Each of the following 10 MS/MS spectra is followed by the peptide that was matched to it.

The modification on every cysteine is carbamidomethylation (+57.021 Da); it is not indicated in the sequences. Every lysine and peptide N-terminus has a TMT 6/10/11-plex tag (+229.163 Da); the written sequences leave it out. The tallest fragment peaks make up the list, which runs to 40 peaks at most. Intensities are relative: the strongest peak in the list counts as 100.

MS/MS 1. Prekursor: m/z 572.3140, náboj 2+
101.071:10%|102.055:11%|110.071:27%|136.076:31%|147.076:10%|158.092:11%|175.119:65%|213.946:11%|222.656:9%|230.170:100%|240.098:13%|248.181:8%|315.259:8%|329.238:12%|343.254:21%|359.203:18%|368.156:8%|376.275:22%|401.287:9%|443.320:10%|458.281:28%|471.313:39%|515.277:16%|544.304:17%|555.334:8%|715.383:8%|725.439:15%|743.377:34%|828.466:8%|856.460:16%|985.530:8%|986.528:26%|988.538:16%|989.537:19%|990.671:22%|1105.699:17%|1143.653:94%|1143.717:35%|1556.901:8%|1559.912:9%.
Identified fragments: y1 147.076, b1 329.238, b2 458.281, b3 555.334, b5 725.439, imm. Q 101.071, imm. E 102.055, whole tag 230.170
Peptide call: VEPLGANSQ
How sure: very likely, 90%
Chemical formula: C46[13C]4H83N12[15N]O17
Precursor error: +0.0 ppm
Protein: Cytochrome P450 4F11 (CYP4F11, Q9HBI6)
Protein's organism: Homo sapiens

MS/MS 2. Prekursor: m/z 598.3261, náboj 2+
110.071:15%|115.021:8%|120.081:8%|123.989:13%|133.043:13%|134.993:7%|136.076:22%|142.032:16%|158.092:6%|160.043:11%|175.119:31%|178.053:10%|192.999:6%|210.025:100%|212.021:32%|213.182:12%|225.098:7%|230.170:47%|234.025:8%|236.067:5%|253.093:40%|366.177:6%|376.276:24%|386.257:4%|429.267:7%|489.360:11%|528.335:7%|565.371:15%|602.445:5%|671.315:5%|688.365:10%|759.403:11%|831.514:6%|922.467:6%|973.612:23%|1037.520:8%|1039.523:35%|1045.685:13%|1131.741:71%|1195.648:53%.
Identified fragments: y1 175.119, b3 429.267, b4 528.335, b5 688.365, b6 759.403, b7 922.467, y1-NH3 158.092, parent 1195.648, imm. C(cam) 133.043, imm. Y 136.076, whole tag 230.170
Peptide call: GAAVCAYVR
How sure: very likely, 90%
Chemical formula: C49[13C]4H87N14[15N]O14S
Precursor error: -0.5 ppm
Protein: Alpha-1,3/1,6-mannosyltransferase ALG2 (ALG2, Q9H553)
Protein's organism: Homo sapiens

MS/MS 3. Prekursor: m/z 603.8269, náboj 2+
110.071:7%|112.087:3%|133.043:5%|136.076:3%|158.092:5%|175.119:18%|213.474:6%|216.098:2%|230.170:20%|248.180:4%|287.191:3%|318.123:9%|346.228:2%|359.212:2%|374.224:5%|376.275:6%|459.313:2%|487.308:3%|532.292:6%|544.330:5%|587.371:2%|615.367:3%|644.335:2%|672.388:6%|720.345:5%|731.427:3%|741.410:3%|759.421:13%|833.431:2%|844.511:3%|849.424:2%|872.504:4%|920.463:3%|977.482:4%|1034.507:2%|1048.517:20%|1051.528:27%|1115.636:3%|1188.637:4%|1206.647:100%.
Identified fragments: y1 175.119, y7 720.345, y8 833.431, y9 920.463, b1 287.191, b2 374.224, b3 487.308, b4 544.330, b5 615.367, b6 672.388, b7 759.421, b8 872.504, y1-NH3 158.092, y2-NH3 318.123, b7-H2O 741.410, a2 346.228, a3 459.313, a5 587.371, a7 731.427, a8 844.511, parent 1206.647, int(AGS) 216.098, imm. R-NH3 112.087, imm. C(cam) 133.043, whole tag 230.170
Peptide call: GSLGAGSLCR
How sure: near certain, 99%
Chemical formula: C46[13C]4H88N15[15N]O16S
Precursor error: +0.2 ppm
Protein: Partitioning defective 6 homolog gamma (PARD6G, Q9BYG4)
Protein's organism: Homo sapiens

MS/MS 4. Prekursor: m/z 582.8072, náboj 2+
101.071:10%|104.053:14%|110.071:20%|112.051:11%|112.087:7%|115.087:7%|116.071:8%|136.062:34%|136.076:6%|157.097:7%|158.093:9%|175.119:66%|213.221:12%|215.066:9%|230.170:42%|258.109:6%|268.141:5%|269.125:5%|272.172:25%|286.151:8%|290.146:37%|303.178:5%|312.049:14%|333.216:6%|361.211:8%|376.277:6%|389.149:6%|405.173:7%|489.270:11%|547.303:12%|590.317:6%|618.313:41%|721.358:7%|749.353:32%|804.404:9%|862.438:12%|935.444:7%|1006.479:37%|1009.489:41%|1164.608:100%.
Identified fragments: y1 175.119, y2 303.178, y4 547.303, y6 804.404, b1 361.211, b2 489.270, b3 618.313, b4 749.353, b5 862.438, y1-NH3 158.093, y2-NH3 286.151, a1 333.216, a3 590.317, a4 721.358, parent 1164.608, int(QEM) 389.149, imm. Q 101.071, imm. M 104.053, imm. R-NH3 112.087, whole tag 230.170
Peptide call: MQEMLQR
How sure: near certain, 99%
Chemical formula: C45[13C]4H86N13[15N]O14S2
Precursor error: +0.4 ppm
Protein: Septin-5 (SEPTIN5, Q99719)
Protein's organism: Homo sapiens

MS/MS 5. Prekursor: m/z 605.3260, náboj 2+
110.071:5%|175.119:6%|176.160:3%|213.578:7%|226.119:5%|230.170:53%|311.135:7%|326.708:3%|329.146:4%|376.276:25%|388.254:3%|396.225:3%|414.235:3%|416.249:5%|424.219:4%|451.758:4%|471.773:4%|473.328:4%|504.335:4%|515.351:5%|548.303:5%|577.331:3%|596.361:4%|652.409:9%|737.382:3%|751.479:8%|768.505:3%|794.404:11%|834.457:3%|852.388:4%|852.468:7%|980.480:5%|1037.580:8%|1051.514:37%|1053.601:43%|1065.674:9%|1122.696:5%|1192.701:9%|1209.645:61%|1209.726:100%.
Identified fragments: y1 376.276, y5 737.382, y6 794.404, b1 416.249, a1 388.254, parent 1209.645, whole tag 230.170
Peptide call: WGGSGCK
How sure: very likely, 90%
Chemical formula: C47[13C]8H86N12[15N]2O14S
Precursor error: -0.3 ppm
Protein: Protein Shroom3 (SHROOM3, Q8TF72)
Protein's organism: Homo sapiens

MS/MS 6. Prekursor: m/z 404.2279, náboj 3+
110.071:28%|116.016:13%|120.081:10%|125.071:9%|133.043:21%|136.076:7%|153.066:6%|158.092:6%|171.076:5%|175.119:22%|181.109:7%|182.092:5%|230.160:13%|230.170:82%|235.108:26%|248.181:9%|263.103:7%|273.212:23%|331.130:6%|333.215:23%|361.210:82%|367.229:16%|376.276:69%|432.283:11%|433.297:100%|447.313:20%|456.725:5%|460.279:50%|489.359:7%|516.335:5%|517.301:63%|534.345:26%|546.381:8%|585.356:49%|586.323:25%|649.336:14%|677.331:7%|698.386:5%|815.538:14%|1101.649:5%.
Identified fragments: y1 376.276, y2 433.297, y3 534.345, b1 361.210, b2 460.279, b3 517.301, b4 677.331, y3-H2O 516.335, a1 333.215, a2 432.283, a4 649.336, imm. C(cam) 133.043, whole tag 230.170
Peptide call: MVGCTGK
How sure: near certain, 99%
Chemical formula: C45[13C]8H93N11[15N]2O14S2
Precursor error: +0.3 ppm
Protein: Protein-L-isoaspartate(D-aspartate) O-methyltransferase (PCMT1, P22061)
Protein's organism: Homo sapiens

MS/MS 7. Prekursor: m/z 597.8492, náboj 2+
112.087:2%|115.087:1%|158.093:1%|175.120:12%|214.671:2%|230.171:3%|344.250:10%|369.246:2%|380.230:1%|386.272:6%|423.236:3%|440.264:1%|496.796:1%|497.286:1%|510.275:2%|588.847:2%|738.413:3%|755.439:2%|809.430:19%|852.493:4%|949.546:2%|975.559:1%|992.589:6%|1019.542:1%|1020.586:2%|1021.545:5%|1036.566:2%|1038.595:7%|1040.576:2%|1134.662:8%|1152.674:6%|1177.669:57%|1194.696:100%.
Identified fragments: y1 175.120, y4 440.264, y5 497.286, y8 809.430, b1 386.272, b5 755.439, b6 852.493, b7 949.546, b8 1020.586, y1-NH3 158.093, y4-NH3 423.236, b5-NH3 738.413, a8 992.589, parent-H2O²⁺ 588.847, parent 1194.696, imm. R-NH3 112.087, whole tag 230.171
Peptide call: RPSQGPPAR
How sure: near certain, 99%
Chemical formula: C48[13C]4H88N17[15N]O14
Precursor error: +0.5 ppm
Protein: 182 kDa tankyrase-1-binding protein (TNKS1BP1, Q9C0C2)
Protein's organism: Homo sapiens

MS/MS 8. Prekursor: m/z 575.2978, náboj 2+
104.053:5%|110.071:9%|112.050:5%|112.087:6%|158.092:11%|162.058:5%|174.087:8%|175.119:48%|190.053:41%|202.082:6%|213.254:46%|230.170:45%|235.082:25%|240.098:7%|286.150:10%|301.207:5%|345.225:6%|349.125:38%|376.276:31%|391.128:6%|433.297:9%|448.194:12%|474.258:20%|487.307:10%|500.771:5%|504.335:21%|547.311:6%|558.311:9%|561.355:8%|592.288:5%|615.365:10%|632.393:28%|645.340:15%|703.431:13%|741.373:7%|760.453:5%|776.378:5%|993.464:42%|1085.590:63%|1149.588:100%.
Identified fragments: y1 175.119, y5 592.288, b1 301.207, b4 558.311, b5 645.340, b6 776.378, y1-NH3 158.092, y2-NH3 286.150, parent 1149.588, imm. M 104.053, imm. R-NH3 112.087, whole tag 230.170
Peptide call: AAGESMAQR
How sure: very likely, 90%
Chemical formula: C43[13C]4H81N14[15N]O16S
Precursor error: -0.0 ppm
Protein: Oligoribonuclease, mitochondrial (REXO2, Q9Y3B8)
Protein's organism: Homo sapiens

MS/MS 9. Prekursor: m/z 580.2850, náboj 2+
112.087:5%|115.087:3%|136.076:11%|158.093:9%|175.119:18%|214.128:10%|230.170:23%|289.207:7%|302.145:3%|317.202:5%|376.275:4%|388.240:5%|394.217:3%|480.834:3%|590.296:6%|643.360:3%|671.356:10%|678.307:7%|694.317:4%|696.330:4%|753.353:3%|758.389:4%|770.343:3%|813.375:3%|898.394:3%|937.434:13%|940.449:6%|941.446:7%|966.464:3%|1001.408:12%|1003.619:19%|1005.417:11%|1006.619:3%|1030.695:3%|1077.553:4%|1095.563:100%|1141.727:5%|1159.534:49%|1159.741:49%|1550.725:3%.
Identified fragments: y1 175.119, y6 696.330, b1 317.202, y1-NH3 158.093, y6-H2O 678.307, b5-CH4SO 671.356, b6-CH4SO 758.389, a1 289.207, imm. R-NH3 112.087, imm. Y 136.076, whole tag 230.170
Peptide call: SM(ox)PSSSYR
How sure: very likely, 90%
Chemical formula: C45[13C]4H79N12[15N]O17S
Precursor error: +1.1 ppm
Protein: Ubiquitin-like protein 7 (UBL7, Q96S82)
Protein's organism: Homo sapiens

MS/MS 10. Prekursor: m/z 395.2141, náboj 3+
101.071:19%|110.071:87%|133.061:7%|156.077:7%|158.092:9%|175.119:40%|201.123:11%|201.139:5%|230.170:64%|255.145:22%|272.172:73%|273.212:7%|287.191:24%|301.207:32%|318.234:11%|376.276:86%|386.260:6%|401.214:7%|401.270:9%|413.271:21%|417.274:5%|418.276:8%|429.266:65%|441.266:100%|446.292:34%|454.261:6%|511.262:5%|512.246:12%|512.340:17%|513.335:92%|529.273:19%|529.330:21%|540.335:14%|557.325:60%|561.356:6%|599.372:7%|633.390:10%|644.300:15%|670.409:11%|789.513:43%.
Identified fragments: y1 175.119, y2 272.172, y3 401.214, y4 529.273, y5 644.300, b1 287.191, b3 441.266, b4 540.335, y1-NH3 158.092, y2-NH3 255.145, y4-H2O 511.262, y4-NH3 512.246, a3 413.271, a4 512.340, imm. Q 101.071, whole tag 230.170
Peptide call: GPGVDQEPR
How sure: near certain, 99%
Chemical formula: C47[13C]4H83N14[15N]O17
Precursor error: +0.7 ppm
Protein: Desmocollin-2 (DSC2, Q02487)
Protein's organism: Homo sapiens

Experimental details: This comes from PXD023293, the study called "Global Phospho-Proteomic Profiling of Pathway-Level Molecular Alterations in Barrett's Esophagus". Source organism: Homo sapiens. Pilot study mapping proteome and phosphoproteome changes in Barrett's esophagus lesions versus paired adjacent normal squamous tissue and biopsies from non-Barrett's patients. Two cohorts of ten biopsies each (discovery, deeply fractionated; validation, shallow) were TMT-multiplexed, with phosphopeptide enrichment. The protease here was trypsin. Recorded on Q Exactive HF-X. The peak lists were processed by MaxQuant, which moves fragments of known charge to their 1+ m/z.